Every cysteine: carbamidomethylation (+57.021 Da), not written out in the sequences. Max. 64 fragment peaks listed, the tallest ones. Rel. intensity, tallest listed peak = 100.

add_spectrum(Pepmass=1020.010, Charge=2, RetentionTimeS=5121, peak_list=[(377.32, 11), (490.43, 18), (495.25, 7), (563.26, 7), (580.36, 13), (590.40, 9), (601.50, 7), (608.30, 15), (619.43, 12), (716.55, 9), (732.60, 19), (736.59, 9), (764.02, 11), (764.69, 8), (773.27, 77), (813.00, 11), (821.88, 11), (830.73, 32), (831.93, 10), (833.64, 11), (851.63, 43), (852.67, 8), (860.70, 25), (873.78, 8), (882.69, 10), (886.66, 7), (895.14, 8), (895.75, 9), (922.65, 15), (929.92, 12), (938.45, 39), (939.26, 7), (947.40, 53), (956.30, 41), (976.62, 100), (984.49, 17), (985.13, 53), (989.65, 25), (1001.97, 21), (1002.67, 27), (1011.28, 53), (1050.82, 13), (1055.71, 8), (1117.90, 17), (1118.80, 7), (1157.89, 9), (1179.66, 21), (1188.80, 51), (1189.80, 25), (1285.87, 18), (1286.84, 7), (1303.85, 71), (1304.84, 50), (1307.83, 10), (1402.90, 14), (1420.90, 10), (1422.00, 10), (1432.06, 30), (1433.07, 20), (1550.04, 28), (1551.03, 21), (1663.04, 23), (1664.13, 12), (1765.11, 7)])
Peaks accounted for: {"377.32": "y3", "490.43": "y4", "619.43": "y5", "732.60": "y6", "860.70": "y7", "989.65": "y8", "1117.90": "y9", "1188.80": "y10", "1303.85": "y11", "1432.06": "y12", "716.55": "y12²⁺", "773.27": "y13²⁺", "830.73": "y14²⁺", "895.14": "y15²⁺", "495.25": "b4", "608.30": "b5", "736.59": "b6", "851.63": "b7", "922.65": "b8", "1179.66": "b10", "1307.83": "b11", "1420.90": "b12", "1550.04": "b13", "1663.04": "b14", "882.69": "b15²⁺", "947.40": "b16²⁺", "601.50": "y5-H2O", "1285.87": "y11-H2O", "590.40": "b5-H2O", "833.64": "b7-H2O", "1402.90": "b12-H2O", "580.36": "a5", "1011.28": "precursor-H2O²⁺", "852.67": "b7+i", "1118.80": "y9+i", "1189.80": "y10+i", "1304.84": "y11+i", "1422.00": "b12+i", "1433.07": "y12+i", "1551.03": "b13+i", "1664.13": "b14+i"}
Sequences that fit: {"YSEDLKDAQEKLELTEK": "99%"}
Modified residues: none
Molecular formula: C88H143N21O34
Monoisotopic mass: 2038.0106 Da
Explained intensity: 68%
Cleavages seen: 15 of 16
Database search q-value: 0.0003
Protein: Isoform 2 of Tropomyosin alpha-4 chain (TPM4, P67936-2)
Protein positions: 60-76
Species: Homo sapiens
Observed mass: 2038.005 Da

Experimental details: The sample was taken from Homo sapiens. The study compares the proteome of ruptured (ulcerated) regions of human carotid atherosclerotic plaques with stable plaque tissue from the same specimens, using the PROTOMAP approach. 100 µg protein extract separated on 10% SDS-PAGE; each lane cut into 22 bands, in-gel trypsin digestion; label-free LC-MS/MS on LTQ or LTQ Orbitrap Velos. Sample details: material: carotid atherosclerotic plaque tissue; clinical group: carotid atherosclerosis; method: SDS-PAGE in-gel tryptic digest, label-free LC-MS/MS; fraction: gel band 14. Proteins were cut into peptides with trypsin. For these spectra the fragmentation method was CID. Expect fragment mass errors of up to 0.5 m/z.